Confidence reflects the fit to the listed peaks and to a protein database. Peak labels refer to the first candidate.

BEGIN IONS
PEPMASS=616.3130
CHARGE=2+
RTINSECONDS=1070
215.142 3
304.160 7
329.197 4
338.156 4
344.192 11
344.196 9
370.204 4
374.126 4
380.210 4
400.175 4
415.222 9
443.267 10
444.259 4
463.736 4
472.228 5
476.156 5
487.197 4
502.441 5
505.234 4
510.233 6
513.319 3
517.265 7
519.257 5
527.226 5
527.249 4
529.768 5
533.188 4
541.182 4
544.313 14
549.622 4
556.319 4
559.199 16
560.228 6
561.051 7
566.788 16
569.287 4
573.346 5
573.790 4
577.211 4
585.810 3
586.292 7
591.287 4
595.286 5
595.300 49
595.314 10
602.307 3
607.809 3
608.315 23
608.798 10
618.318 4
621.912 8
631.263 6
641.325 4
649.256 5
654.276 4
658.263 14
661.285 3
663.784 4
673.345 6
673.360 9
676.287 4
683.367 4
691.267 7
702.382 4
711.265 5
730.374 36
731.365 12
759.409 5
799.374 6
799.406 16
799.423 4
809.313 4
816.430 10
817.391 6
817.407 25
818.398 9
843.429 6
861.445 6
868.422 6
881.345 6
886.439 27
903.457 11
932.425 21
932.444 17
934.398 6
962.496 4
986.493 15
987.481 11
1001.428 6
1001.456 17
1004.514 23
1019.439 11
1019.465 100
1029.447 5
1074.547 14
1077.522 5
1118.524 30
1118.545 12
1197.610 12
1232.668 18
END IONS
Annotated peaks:
y10 1019.465
y7 730.374
y11 1118.524
y8 817.407
y9 932.425
y10-H2O 1001.456
y8-H2O 799.406
y5 544.313
y3 344.192
y4 443.267
b4 415.222
y6 673.345
y10²⁺ 510.233
p-NH3²⁺ 607.809
Peptide call: IVSDSGETVNT(-h2o)K (fairly confident)
Formula: C51H86N14O21
Calculated mass: 1230.6092 Da
Explained intensity: 32%
Bond coverage: 9 of 11
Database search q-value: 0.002
Precursor neutral mass: 1230.611 Da
Order not fixed by the main ion series: N10-K12

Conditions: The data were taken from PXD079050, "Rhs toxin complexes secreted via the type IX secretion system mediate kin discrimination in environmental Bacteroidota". Taxonomy: Chryseobacterium nematophagum. Digestion enzyme: trypsin. The peptides were measured on timsTOF HT.